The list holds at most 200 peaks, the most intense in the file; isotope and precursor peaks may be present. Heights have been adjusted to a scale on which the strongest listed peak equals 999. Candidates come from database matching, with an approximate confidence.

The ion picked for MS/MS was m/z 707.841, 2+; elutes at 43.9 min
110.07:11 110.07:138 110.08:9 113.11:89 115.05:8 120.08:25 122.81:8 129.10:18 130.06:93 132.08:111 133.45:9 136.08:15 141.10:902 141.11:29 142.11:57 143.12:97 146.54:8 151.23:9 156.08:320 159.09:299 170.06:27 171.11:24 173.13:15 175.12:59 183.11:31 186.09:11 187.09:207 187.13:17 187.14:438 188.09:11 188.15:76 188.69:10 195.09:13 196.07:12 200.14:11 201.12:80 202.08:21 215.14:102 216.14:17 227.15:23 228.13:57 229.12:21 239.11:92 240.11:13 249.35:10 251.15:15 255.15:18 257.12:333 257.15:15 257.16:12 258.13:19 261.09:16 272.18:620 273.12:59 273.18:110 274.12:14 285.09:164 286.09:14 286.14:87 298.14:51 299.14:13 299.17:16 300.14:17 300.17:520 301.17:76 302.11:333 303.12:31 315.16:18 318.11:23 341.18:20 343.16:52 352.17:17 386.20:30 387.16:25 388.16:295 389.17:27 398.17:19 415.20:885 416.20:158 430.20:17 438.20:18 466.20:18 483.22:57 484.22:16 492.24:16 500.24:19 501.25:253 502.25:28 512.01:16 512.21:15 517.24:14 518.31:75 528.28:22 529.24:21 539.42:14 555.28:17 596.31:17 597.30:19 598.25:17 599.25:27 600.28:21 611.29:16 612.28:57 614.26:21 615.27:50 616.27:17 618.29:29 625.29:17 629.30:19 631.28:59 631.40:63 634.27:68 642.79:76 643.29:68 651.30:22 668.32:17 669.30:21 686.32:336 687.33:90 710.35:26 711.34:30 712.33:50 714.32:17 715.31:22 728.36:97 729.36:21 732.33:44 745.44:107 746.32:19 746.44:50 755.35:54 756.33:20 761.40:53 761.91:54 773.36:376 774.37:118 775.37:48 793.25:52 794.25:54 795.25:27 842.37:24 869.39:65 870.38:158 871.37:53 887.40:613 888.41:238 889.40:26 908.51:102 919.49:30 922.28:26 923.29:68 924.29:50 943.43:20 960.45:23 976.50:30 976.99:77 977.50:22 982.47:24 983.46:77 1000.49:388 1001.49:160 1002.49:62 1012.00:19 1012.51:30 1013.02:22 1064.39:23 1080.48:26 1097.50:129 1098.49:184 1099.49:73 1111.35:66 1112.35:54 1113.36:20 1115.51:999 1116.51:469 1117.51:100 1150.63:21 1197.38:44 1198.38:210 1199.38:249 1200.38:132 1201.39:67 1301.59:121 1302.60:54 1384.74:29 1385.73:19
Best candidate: IWDLNSGQLMTH (prob. 0.99)
Modifications: none
Elemental formula: C62H95N17O19S
Source protein: F-box/WD repeat-containing protein 4 (FBXW4, P57775)
Location: 274-285
Protein's organism: Homo sapiens
Measured neutral mass: 1413.667 Da
Assigned peaks: imm. H = 110.07, y1 = 156.08, imm. W = 159.09, GQ internal = 186.09, LN-CO internal = 200.14, DL-CO internal = 201.12, NS internal = 202.08, LN internal = 228.13, DL internal = 229.12, y2-H2O = 239.11, y2-H2O M+1 = 240.11, y2 = 257.12, y2 M+1 = 258.13, a2 = 272.18, SGQ internal = 273.12, a2 M+1 = 273.18, WD-CO internal = 274.12, GQL internal = 299.17, b2 = 300.17, b2 M+1 = 301.17, WD internal = 302.11, WD internal M+1 = 303.12, LNS internal = 315.16, DLN internal = 343.16, SGQL internal = 386.20, NSGQ internal = 387.16, y3 = 388.16, y3 M+1 = 389.17, b3 = 415.20, b3 M+1 = 416.20, y4 = 501.25, y4 M+1 = 502.25, b4 = 528.28, WDLN internal = 529.24, y5-NH3 = 612.28, y11-NH3²⁺ = 642.79, y11-NH3²⁺ M+1 = 643.29, y11²⁺ = 651.30, y6-H2O = 668.32, y6-NH3 = 669.30, y6 = 686.32, y6 M+1 = 687.33, b6-H2O = 711.34, b6-NH3 = 712.33, y7-H2O = 755.35, y7-NH3 = 756.33, y7 = 773.36, y7 M+1 = 774.37, y7 M+2 = 775.37, y8-H2O = 869.39, y8-NH3 = 870.38, y8-NH3 M+1 = 871.37, y8 = 887.40, y8 M+1 = 888.41, y9-H2O = 982.47, y9-NH3 = 983.46, y9 = 1000.49, y9 M+1 = 1001.49, y9 M+2 = 1002.49, y10-H2O = 1097.50, y10-NH3 = 1098.49, y10-NH3 M+1 = 1099.49, y10 = 1115.51, y10 M+1 = 1116.51, y10 M+2 = 1117.51, y11 = 1301.59, y11 M+1 = 1302.60

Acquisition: Sample organism: Homo sapiens. Fragmentation = HCD.